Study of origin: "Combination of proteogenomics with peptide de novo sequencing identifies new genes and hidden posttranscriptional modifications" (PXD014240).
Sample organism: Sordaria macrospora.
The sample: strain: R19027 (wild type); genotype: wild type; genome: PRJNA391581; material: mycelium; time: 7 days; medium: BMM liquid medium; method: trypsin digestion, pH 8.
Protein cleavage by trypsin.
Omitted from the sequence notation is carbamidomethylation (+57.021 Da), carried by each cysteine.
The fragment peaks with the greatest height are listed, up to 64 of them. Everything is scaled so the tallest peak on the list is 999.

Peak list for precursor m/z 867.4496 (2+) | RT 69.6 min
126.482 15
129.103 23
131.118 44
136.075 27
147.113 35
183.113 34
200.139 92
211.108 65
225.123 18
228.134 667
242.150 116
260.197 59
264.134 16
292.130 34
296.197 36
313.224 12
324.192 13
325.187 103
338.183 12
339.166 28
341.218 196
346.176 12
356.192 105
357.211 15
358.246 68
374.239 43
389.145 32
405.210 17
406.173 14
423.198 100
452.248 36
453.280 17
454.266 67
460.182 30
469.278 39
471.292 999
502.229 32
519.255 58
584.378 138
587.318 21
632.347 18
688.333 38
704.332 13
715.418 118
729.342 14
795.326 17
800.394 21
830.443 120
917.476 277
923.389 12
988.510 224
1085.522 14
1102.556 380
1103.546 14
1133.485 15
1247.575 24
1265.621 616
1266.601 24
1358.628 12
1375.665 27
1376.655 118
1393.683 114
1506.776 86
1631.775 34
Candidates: {"INLQYNASDMLPNLK": 0.99}
Elemental formula: C76H124N20O24S
Error: +1.6 ppm
Cleavages seen: 13 of 14
Organism: Sordaria macrospora
Observed mass: 1732.885 Da
Order taken from the database: I1-N2
Labelled peaks:
126.482 15 ?
129.103 23 y1-H2O
131.118 44 ?
136.075 27 Y immonium
147.113 35 y1
183.113 34 ?
200.139 92 a2
211.108 65 b2-NH3
225.123 18 ?
228.134 667 b2
242.150 116 int. LQ
260.197 59 y2
264.134 16 int. QY-CO
292.130 34 int. QY
296.197 36 ?
313.224 12 a3
324.192 13 b3-NH3
325.187 103 int. LPN
338.183 12 ?
339.166 28 ?
341.218 196 b3
346.176 12 ?
356.192 105 int. NLQ
357.211 15 y3-NH3
358.246 68 ?
374.239 43 y3
389.145 32 ?
405.210 17 int. LQY
406.173 14 int. QYN
423.198 100 ?
452.248 36 b4-NH3
453.280 17 y4-H2O
454.266 67 y4-NH3
460.182 30 ?
469.278 39 b4
471.292 999 y4
502.229 32 ?
519.255 58 int. NLQY
584.378 138 y5
587.318 21 ?
632.347 18 b5
688.333 38 y12-H2O(2+)
704.332 13 ?
715.418 118 y6
729.342 14 ?
795.326 17 ?
800.394 21 b7-NH3
830.443 120 y7
917.476 277 y8
923.389 12 ?
988.510 224 y9
1085.522 14 y10-NH3
1102.556 380 y10
1103.546 14 ?
1133.485 15 b10-NH3
1247.575 24 ?
1265.621 616 y11
1266.601 24 ?
1358.628 12 ?
1375.665 27 y12-H2O
1376.655 118 y12-NH3
1393.683 114 y12
1506.776 86 y13
1631.775 34 ?